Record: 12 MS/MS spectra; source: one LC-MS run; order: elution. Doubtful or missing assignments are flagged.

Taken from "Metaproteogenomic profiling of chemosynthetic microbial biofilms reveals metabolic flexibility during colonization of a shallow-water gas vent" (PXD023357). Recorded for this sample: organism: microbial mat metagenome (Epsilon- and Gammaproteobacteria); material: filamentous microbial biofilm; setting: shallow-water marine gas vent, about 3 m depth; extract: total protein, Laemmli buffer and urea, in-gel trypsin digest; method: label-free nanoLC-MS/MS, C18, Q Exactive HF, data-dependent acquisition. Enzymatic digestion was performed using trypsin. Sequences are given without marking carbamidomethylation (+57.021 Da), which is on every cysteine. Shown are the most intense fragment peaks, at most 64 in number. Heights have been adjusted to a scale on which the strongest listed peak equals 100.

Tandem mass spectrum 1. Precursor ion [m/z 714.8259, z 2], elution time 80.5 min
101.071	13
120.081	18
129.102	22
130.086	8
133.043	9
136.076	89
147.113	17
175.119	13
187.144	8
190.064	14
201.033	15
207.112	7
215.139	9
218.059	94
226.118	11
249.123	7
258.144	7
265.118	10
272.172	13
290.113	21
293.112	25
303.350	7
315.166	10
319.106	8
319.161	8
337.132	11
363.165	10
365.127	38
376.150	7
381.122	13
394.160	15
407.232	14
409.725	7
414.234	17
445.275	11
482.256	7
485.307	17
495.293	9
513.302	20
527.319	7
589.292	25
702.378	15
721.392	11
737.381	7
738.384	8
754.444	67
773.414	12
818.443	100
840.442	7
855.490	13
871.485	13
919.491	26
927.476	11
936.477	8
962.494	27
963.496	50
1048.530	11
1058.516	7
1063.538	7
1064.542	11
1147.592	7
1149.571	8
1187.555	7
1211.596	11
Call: CGFTPQ[Deamidated]YEGLQK (40%); alternatively CGFTPQYEGLQK picked at isotope +1 (10%)
Matched peaks, assuming the first:
m/z 101.071: Q immonium
m/z 120.081: F immonium
m/z 129.102: y1-H2O
m/z 130.086: y1-NH3
m/z 133.043: a1
m/z 136.076: Y immonium
m/z 147.113: y1
m/z 190.064: a2
m/z 218.059: b2
m/z 258.144: y2-NH3
m/z 337.132: a3
m/z 365.127: b3
m/z 445.275: y4
m/z 737.381: y6
m/z 1211.596: y10

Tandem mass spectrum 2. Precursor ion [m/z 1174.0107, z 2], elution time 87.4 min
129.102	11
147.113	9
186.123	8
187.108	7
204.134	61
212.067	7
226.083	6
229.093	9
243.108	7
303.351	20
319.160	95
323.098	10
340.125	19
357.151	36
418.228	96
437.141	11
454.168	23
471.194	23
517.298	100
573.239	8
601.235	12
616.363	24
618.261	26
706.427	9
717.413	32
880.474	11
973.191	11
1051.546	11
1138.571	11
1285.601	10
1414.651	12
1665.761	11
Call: NNQNCGEEEMSGNYTVVVDGK picked at isotope +3 (90%)
Modified residues: only the fixed ones
Order not shown by the fragments: C5-M10, G12-N13
Matched peaks:
m/z 129.102: y1-H2O
m/z 147.113: y1
m/z 186.123: y2-H2O
m/z 187.108: y2-NH3
m/z 204.134: y2
m/z 212.067: b2-NH3
m/z 229.093: b2
m/z 243.108: NQ internal
m/z 319.160: y3
m/z 340.125: b3-NH3
m/z 357.151: b3
m/z 418.228: y4
m/z 454.168: b4-NH3
m/z 471.194: b4
m/z 517.298: y5
m/z 616.363: y6
m/z 717.413: y7
m/z 880.474: y8
m/z 1051.546: y10
m/z 1138.571: y11

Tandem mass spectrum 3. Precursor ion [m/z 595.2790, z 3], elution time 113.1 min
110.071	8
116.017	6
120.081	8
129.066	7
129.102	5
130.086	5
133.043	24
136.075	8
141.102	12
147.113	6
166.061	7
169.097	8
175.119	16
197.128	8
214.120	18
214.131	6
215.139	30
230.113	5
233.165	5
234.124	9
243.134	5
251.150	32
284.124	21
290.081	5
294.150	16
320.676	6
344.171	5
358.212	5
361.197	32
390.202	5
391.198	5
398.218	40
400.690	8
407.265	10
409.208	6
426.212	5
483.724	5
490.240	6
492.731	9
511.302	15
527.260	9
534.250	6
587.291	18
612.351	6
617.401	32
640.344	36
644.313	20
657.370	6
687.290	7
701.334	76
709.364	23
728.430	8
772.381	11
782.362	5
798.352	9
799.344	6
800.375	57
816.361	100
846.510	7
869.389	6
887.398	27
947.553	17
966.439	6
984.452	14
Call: IHFLECPAN[Deamidated]GGPEWR (99%)
Modified residues: deamidation on N9
Precursor error: +0.2 ppm
Order not shown by the fragments: I1-H2
Matched peaks:
m/z 110.071: H immonium
m/z 120.081: F immonium
m/z 133.043: C(cam) immonium
m/z 141.102: PA-CO internal
m/z 169.097: PA internal
m/z 175.119: y1
m/z 215.139: LE-CO internal
m/z 243.134: LE internal
m/z 251.150: b2
m/z 284.124: PAN[Deamidated] internal
m/z 290.081: EC internal
m/z 294.150: y4++
m/z 320.676: b5++
m/z 344.171: y2-NH3
m/z 361.197: y2
m/z 390.202: FLE internal
m/z 398.218: b3
m/z 400.690: b6++
m/z 483.724: y9-H2O++
m/z 490.240: y3
m/z 492.731: y9++
m/z 511.302: b4
m/z 527.260: HFLE internal
m/z 587.291: y4
m/z 612.351: a5
m/z 640.344: b5
m/z 644.313: y5
m/z 701.334: y6
m/z 772.381: a6
m/z 782.362: b6-H2O
m/z 798.352: y7-H2O
m/z 800.375: b6
m/z 816.361: y7
m/z 869.389: y8-H2O
m/z 887.398: y8
m/z 966.439: y9-H2O
m/z 984.452: y9

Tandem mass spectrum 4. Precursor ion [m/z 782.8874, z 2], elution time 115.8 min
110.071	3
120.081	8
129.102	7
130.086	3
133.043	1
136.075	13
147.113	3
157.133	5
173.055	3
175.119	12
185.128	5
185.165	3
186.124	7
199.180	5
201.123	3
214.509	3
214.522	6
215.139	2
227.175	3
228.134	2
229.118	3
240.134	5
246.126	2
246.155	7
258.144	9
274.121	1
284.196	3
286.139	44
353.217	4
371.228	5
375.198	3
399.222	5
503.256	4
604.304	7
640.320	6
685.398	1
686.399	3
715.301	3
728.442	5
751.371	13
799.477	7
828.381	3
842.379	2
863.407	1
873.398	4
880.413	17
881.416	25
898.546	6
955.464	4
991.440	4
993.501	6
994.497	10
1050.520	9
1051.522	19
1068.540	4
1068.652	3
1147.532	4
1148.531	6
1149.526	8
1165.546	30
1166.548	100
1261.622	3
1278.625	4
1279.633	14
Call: GDIINGIEFTEEAR picked at isotope +1 (99%)
Modified residues: none
Order not shown by the fragments: G1-D2, N5-G6, I7-E11
Matched peaks:
m/z 120.081: F immonium
m/z 173.055: b2
m/z 175.119: y1
m/z 246.155: y2
m/z 258.144: a3
m/z 286.139: b3
m/z 371.228: a4
m/z 375.198: y3
m/z 399.222: b4
m/z 994.497: y8
m/z 1147.532: y10-H2O
m/z 1148.531: y10-NH3
m/z 1149.526: y10-NH3 M+1
m/z 1165.546: y10
m/z 1166.548: y10 M+1
m/z 1261.622: y11-NH3
m/z 1278.625: y11
m/z 1279.633: y11 M+1

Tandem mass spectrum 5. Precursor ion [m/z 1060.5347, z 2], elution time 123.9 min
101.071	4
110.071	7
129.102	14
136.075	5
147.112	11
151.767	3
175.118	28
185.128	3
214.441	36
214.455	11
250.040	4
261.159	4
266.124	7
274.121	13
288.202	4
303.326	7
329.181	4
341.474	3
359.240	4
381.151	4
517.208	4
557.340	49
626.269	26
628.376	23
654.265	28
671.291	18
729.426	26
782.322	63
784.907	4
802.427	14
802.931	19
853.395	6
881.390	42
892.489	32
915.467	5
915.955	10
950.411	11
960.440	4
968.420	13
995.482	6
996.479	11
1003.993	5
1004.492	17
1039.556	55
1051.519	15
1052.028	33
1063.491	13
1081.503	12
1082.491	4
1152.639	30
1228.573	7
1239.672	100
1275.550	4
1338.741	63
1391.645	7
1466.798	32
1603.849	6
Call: unassigned

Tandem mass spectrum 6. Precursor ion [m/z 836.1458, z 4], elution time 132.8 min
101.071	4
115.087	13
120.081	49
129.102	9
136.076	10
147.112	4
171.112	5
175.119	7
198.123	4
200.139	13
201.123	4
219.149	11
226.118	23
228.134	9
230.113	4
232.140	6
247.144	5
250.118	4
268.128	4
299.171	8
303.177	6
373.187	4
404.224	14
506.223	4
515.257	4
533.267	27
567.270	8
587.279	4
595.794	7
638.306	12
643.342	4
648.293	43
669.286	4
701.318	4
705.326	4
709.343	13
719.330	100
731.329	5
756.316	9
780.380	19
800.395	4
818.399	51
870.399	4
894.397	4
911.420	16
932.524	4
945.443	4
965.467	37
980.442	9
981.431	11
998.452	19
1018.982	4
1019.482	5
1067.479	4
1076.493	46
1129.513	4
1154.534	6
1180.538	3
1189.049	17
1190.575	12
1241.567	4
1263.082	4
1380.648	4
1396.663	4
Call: no reliable match

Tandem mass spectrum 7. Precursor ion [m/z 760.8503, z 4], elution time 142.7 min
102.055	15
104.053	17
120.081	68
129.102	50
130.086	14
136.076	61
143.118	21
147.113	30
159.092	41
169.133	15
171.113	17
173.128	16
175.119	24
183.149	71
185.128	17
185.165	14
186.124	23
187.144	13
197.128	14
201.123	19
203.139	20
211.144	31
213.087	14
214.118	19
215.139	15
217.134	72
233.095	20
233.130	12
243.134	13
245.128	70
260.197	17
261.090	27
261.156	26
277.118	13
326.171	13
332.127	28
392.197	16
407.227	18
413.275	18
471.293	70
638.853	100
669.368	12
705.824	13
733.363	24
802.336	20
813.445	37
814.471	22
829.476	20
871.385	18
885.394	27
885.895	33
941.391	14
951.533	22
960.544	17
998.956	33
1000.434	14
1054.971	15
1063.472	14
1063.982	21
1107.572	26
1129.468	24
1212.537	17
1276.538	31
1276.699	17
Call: MEAVDAGQIEGGLPFDGSSIENWQPINK with a potassium ion in place of a proton (+37.956 Da) (unlocalised) (40%)
Matched peaks:
m/z 102.055: E immonium
m/z 104.053: M immonium
m/z 120.081: F immonium
m/z 129.102: y1-H2O
m/z 130.086: y1-NH3
m/z 147.113: y1
m/z 159.092: W immonium
m/z 233.095: a2
m/z 261.090: b2
m/z 261.156: y2
m/z 332.127: b3
m/z 471.293: y4
m/z 802.336: b8
m/z 885.394: y15++
m/z 885.895: y15++ M+1
m/z 998.956: y18++
m/z 1054.971: y19-NH3++
m/z 1063.472: y19++
m/z 1063.982: y19++ M+1

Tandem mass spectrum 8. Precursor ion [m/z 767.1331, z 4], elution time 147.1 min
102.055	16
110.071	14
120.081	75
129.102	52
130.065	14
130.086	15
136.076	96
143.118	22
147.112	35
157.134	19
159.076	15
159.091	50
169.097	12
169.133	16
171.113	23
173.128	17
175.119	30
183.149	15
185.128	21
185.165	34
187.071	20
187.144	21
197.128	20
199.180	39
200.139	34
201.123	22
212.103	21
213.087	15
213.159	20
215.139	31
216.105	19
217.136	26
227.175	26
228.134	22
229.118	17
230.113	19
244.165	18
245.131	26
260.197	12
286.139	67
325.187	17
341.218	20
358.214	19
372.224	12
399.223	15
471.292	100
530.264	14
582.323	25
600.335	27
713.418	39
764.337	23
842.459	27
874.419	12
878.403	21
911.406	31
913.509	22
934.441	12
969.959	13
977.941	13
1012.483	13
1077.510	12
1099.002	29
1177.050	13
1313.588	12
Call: ADVIMILLPDENQKEIYEAEIEPNLK with a calcium ion in place of two protons (+37.947 Da); the site is not settled (90%)
Matched peaks:
m/z 102.055: E immonium
m/z 129.102: y1-H2O
m/z 130.086: y1-NH3
m/z 136.076: Y immonium
m/z 147.112: y1
m/z 159.076: a2
m/z 187.071: b2
m/z 260.197: y2
m/z 286.139: b3
m/z 325.187: PNL internal
m/z 358.214: IMI internal
m/z 399.223: b4
m/z 471.292: y4
m/z 530.264: b5
m/z 582.323: y5-H2O
m/z 600.335: y5
m/z 713.418: y6
m/z 842.459: y7
m/z 874.419: b15++
m/z 1012.483: b17++
m/z 1099.002: y18++
m/z 1177.050: b20++

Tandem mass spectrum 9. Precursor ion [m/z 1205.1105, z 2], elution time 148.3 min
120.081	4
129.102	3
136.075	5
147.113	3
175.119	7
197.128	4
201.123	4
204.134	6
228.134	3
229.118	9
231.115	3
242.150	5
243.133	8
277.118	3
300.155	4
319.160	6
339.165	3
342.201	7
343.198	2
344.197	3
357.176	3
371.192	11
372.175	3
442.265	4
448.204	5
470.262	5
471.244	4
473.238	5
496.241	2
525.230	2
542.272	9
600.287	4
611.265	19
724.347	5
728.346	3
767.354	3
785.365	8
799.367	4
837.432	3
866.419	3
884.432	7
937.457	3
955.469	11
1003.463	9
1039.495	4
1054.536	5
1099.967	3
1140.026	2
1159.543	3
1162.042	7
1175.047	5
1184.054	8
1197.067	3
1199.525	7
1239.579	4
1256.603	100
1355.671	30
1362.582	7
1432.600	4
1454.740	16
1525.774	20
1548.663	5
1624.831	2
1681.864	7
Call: unidentified

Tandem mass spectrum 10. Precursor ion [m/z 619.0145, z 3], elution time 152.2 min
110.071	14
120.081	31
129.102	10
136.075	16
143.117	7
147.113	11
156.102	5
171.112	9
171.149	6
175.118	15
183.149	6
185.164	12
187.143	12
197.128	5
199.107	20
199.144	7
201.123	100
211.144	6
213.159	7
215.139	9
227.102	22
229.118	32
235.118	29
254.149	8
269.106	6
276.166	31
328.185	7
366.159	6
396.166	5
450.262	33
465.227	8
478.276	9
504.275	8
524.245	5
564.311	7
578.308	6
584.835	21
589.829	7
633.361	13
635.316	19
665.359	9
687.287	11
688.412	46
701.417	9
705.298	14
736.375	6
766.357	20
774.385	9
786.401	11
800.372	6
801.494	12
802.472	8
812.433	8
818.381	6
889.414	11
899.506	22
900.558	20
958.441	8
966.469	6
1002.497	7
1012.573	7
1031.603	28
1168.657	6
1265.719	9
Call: no reliable match

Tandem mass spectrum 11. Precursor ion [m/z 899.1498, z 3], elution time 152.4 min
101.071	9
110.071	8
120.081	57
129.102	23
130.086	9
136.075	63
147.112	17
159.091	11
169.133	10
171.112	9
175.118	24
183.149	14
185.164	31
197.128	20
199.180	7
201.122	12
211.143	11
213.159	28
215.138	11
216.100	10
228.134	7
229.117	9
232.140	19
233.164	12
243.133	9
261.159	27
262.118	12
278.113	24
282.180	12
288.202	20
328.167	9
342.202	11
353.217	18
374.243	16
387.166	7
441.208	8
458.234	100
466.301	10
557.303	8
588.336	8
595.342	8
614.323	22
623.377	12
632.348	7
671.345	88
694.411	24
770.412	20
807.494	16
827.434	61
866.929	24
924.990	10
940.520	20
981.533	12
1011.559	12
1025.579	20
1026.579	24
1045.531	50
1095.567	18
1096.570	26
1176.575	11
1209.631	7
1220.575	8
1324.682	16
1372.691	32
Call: VIEPIAAISTGSLGLDMALGIGGVPEGR picked at isotope +2 (45%); alternatively VIEPLAAISTGSLGLDMALGIGGVPEGR picked at isotope +2 (45%)
Matched peaks, assuming the first:
m/z 175.118: y1
m/z 185.164: a2
m/z 213.159: b2
m/z 228.134: GIG internal
m/z 232.140: y2
m/z 282.180: PIA internal
m/z 342.202: b3
m/z 353.217: PIAA internal
m/z 441.208: y4-NH3
m/z 458.234: y4
m/z 466.301: PIAAI internal
m/z 557.303: y5
m/z 614.323: y6
m/z 623.377: b6
m/z 671.345: y7
m/z 694.411: b7
m/z 807.494: b8
m/z 1025.579: y11
m/z 1026.579: y11 M+1

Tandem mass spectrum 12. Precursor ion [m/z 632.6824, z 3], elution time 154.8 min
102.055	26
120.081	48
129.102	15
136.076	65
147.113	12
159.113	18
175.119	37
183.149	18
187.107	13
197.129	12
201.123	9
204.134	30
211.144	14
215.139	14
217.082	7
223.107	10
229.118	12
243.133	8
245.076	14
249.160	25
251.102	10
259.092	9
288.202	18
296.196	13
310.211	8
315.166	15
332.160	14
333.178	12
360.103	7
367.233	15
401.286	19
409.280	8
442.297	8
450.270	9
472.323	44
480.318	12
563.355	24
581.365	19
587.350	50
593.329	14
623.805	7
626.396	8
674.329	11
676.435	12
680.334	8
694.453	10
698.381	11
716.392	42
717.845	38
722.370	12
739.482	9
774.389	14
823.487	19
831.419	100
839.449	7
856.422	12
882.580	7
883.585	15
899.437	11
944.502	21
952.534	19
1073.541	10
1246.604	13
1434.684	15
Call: LPVVATLEELDEDALVR[Methyl] (35%)
Matched peaks:
m/z 102.055: E immonium
m/z 183.149: a2
m/z 197.129: PV internal
m/z 201.123: LD-CO internal
m/z 211.144: b2
m/z 215.139: TL internal
m/z 217.082: DE-CO internal
m/z 229.118: LD internal
m/z 243.133: LE internal
m/z 245.076: DE internal
m/z 259.092: EE internal
m/z 288.202: y2
m/z 296.196: PVV internal
m/z 310.211: b3
m/z 360.103: DED internal
m/z 367.233: PVVA internal
m/z 401.286: y3
m/z 409.280: b4
m/z 472.323: y4
m/z 480.318: b5
m/z 563.355: b6-H2O
m/z 581.365: b6
m/z 587.350: y5
m/z 676.435: b7-H2O
m/z 694.453: b7
m/z 698.381: y6-H2O
m/z 716.392: y6
m/z 823.487: b8
m/z 831.419: y7
m/z 944.502: y8
m/z 952.534: b9
m/z 1073.541: y9